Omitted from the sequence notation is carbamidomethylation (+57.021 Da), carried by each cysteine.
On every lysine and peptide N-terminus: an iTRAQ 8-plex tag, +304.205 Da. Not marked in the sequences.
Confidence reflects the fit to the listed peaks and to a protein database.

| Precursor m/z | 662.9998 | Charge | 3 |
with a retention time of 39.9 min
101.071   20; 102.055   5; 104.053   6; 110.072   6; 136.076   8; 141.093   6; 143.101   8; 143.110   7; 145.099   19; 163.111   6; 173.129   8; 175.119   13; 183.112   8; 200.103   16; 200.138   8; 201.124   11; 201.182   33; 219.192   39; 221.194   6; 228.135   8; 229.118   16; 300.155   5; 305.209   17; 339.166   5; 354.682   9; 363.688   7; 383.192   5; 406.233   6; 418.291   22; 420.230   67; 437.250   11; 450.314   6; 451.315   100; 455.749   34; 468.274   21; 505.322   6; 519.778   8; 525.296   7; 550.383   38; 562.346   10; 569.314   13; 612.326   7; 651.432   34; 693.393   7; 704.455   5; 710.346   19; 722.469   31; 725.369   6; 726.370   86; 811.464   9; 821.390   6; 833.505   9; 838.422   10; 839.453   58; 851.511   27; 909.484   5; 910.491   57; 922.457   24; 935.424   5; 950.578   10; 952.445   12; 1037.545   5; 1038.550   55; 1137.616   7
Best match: LSGMNDLNQGTDYVR
Match confidence: 0.99
PTMs: only the fixed ones; Theoretical neutral mass: 1985.9783 Da; Mass error: -0.4 ppm; Bond coverage: 9 of 14; Precursor neutral mass: 1985.978 Da
Assigned peaks:
- 101.071: immonium Q
- 104.053: immonium M
- 136.076: immonium Y
- 175.119: y(1)
- 305.209: tag ion
- 418.291: b(1)
- 420.230: y(3)-NH3
- 437.250: y(3)
- 505.322: b(2)
- 562.346: b(3)
- 693.393: b(4)
- 710.346: y(6)
- 922.457: b(6)
- 935.424: y(8)-NH3
- 952.445: y(8)
Apparently also in the isolation window: YGSNLAQVEATVK (3+, m/z 663.38): y(1) 451.315, b(2) 525.296, y(2) 550.383, b(3) 612.326, y(3) 651.432, y(4) 722.469, b(4) 726.370, b(5) 839.453, y(5) 851.511, b(6) 910.491, y(6) 950.578, b(7) 1038.550, b(8) 1137.616

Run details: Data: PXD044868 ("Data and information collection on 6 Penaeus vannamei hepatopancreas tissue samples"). The material is from Penaeus vannamei. The protease used was trypsin. Note that the instrument was Q Exactive HF.